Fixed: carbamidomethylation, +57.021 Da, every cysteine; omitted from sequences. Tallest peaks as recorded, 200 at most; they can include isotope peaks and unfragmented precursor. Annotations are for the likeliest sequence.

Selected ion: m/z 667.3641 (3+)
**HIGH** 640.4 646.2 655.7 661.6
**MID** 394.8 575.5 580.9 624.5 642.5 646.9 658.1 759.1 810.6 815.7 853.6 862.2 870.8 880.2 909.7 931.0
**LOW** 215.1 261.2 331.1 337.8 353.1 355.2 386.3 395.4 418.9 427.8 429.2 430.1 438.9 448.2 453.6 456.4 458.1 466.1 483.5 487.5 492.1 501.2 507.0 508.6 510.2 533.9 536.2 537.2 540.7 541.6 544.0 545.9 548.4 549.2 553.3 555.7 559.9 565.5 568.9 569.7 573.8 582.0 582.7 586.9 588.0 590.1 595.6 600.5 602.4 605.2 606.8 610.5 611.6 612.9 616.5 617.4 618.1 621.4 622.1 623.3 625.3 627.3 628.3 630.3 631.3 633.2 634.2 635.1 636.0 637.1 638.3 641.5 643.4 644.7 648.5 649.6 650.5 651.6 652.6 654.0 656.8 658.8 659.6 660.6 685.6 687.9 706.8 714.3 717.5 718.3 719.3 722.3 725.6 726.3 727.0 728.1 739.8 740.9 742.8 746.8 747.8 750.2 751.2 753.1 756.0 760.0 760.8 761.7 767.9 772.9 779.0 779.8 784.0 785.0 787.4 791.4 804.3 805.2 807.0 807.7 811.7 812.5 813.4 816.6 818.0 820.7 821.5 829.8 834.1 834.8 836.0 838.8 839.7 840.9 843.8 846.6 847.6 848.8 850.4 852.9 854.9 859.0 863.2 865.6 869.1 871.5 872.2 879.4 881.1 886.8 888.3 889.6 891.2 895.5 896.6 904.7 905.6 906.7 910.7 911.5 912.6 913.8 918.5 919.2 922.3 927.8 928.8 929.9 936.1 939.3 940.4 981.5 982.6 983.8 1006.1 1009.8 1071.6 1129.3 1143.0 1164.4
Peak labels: 717.5 [y7], 911.5 [y9], 982.6 [y10], 685.6 [y13 2+], 759.1 [y14 2+], 815.7 [y15 2+], 879.4 [y16 2+], 586.9 [y16 3+], 624.5 [y17 3+], 642.5 [b11 2+], 862.2 [b16-H2O 2+], 661.6 [p-H2O 3+], 912.6 [y9 iso1]
Best match: EIQIM(ox)HHLAGHGSIVTIK, 0.99
Modifications: oxidation on M5
Precursor error: +1.6 ppm
Explained intensity: 20%
Order not fixed by the main ion series: H6-L8, G10-H11, G12-K18

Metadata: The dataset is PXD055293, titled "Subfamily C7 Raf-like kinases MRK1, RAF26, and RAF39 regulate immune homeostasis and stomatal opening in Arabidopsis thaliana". Source species: Arabidopsis thaliana. Conditions of this sample: extract: anti-GFP immunoprecipitation. The protease here was trypsin. Spectra were acquired on Orbitrap Fusion. Fragments were measured at unit resolution, so match them within 0.5 m/z.